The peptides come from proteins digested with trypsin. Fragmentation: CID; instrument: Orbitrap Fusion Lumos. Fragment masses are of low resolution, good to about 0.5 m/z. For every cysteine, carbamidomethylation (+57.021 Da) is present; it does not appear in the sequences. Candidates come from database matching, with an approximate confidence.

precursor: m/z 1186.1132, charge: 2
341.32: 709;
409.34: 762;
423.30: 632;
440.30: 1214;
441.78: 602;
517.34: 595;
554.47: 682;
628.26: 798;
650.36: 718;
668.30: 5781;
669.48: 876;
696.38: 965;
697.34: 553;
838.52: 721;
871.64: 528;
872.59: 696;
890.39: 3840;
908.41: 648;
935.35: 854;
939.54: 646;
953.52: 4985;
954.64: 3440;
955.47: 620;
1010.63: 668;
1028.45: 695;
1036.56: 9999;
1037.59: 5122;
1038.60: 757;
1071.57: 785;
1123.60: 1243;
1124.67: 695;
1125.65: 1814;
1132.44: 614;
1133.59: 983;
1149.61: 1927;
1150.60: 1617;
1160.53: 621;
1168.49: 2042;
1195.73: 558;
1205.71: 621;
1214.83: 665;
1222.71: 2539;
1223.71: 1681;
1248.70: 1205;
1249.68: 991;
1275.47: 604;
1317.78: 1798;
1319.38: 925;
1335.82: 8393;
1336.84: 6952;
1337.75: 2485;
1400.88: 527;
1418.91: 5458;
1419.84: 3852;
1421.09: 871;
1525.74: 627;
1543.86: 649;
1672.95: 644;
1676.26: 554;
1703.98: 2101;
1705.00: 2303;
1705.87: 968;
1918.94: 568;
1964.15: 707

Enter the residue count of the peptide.
A total of 23 residues.

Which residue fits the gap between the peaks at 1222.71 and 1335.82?
Here the gap is 113.11, a match for leucine or isoleucine (L/I) with its residue mass of 113.08.

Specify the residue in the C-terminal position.
Residue: lysine (K).

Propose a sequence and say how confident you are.
RPADLDGLDGIVLPGGESTVFDK
How sure: 0.99
Runners-up: none

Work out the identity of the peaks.
* 409.34 = y3+
* 696.38 = y6+
* 939.54 = y9+
* 1036.56 = y10+
* 1149.61 = y11+
* 1248.70 = y12+
* 1418.91 = y14+
* 1703.98 = y17+
* 440.30 = b4+
* 668.30 = b6+
* 838.52 = b8+
* 953.52 = b9+
* 1010.63 = b10+
* 1123.60 = b11+
* 1222.71 = b12+
* 1335.82 = b13+
* 1400.88 = y14-H2O+
* 423.30 = b4-NH3+
* 650.36 = b6-H2O+
* 1205.71 = b12-NH3+
* 1317.78 = b13-H2O+
* 669.48 = b6+ 13C
* 954.64 = b9+ 13C
* 1037.59 = y10+ 13C
* 1124.67 = b11+ 13C
* 1150.60 = y11+ 13C
* 1223.71 = b12+ 13C
* 1249.68 = y12+ 13C
* 1336.84 = b13+ 13C
* 1419.84 = y14+ 13C
* 1705.00 = y17+ 13C

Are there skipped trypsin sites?
Missed cleavages: none.

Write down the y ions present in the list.
y3, y6, y9, y10, y11, y12, y14 and y17.

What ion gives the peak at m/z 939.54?
Ion y9+ is the peak at m/z 939.54: the last 9 residues (GGESTVFDK), charge 1+.